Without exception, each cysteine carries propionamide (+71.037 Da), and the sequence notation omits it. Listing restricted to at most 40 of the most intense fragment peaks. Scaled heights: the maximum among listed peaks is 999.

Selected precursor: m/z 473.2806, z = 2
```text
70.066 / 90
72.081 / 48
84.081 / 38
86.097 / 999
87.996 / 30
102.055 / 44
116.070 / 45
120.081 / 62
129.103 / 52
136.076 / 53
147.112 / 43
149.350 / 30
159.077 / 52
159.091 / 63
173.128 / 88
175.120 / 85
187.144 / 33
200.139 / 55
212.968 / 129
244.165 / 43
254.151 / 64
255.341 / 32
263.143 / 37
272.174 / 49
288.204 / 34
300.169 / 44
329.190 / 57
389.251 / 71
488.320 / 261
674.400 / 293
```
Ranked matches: {"ASIWVTLR": "secure"}
Molecular formula: C44H72N12O11
Theoretical neutral mass: 944.5444 Da
Mass error: +2.4 ppm
Explained intensity: 70%
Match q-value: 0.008
From protein: Cadherin related family member 2 (CDHR2, A0ABI0NJ88)
Species: Bos taurus
Annotation:
```text
70.066 / 90 ?
72.081 / 48 imm V
84.081 / 38 ?
86.097 / 999 imm L/I
87.996 / 30 ?
102.055 / 44 ?
116.070 / 45 ?
120.081 / 62 ?
129.103 / 52 ?
136.076 / 53 ?
147.112 / 43 ?
149.350 / 30 ?
159.077 / 52 b2
159.091 / 63 imm W
173.128 / 88 ?
175.120 / 85 y1
187.144 / 33 ?
200.139 / 55 ?
212.968 / 129 ?
244.165 / 43 a3
254.151 / 64 b3-H2O
255.341 / 32 ?
263.143 / 37 ?
272.174 / 49 ?
288.204 / 34 y2
300.169 / 44 int(IW)
329.190 / 57 y5-NH3++
389.251 / 71 y3
488.320 / 261 y4
674.400 / 293 y5
```

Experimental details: Organism: Bos taurus. Sample conditions: strain: German Holstein; material: kidney cortex and medulla; medium: total mixed ration, 15% crude protein. Cleavage enzyme: trypsin. Tandem mass spectra were obtained on Q Exactive HF.